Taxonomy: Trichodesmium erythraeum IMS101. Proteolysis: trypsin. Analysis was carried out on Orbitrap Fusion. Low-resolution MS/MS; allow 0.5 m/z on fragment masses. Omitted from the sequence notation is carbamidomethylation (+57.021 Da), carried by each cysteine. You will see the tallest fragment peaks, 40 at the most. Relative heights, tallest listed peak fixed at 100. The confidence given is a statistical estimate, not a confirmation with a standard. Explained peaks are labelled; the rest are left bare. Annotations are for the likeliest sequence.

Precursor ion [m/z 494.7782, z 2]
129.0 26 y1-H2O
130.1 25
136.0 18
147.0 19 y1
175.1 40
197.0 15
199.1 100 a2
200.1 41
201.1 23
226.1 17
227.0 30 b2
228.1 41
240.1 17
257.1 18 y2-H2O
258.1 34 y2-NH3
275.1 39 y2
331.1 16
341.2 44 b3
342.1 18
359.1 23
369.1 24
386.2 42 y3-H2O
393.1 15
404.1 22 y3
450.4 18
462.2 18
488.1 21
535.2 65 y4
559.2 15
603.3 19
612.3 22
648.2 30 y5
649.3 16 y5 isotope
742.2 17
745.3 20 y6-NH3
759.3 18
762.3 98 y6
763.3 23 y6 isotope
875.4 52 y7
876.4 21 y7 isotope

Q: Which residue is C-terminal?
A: K, that is, lysine.

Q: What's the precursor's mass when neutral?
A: The expression (m/z − 1.00728) × 2 evaluates to 987.542 Da.

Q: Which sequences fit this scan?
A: ILNLMEQK (99%)

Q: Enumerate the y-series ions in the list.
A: y1, y2, y3, y4, y5, y6 and y7.

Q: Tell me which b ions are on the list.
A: b2 and b3.